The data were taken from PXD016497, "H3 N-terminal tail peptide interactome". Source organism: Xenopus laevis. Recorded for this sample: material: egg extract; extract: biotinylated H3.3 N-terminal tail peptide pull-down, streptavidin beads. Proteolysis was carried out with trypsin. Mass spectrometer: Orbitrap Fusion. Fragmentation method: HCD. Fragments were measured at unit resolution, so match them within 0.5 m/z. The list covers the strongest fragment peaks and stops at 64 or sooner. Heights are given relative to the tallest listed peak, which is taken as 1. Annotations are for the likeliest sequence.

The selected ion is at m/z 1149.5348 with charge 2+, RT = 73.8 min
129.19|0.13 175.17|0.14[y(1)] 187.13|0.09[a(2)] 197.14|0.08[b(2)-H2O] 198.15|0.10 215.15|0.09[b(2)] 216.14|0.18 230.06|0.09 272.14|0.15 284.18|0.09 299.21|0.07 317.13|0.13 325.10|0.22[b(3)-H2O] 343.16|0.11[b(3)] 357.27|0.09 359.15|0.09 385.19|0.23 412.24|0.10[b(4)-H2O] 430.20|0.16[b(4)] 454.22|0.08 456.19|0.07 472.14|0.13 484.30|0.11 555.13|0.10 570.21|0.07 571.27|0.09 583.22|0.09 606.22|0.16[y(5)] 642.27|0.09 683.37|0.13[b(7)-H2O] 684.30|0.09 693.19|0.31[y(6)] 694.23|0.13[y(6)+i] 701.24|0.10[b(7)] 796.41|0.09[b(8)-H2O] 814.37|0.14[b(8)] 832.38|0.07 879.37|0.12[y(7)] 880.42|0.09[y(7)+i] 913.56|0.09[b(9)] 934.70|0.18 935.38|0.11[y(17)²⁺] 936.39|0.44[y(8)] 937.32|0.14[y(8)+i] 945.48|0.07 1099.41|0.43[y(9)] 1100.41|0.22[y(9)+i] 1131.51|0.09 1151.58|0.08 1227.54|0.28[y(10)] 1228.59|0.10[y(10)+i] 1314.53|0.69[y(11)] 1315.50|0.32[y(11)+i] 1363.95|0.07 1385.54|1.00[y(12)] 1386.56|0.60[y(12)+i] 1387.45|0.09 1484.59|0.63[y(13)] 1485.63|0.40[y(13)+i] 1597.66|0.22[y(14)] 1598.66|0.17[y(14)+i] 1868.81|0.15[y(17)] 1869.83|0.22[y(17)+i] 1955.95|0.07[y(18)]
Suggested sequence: LTQSPCALVASQYGWSGNMER (prob. 0.99)
PTMs: none | Formula: C98H152N28O32S2 | Calculated monoisotopic mass: 2297.0569 Da | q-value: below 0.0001 | Neutral mass: 2297.055 Da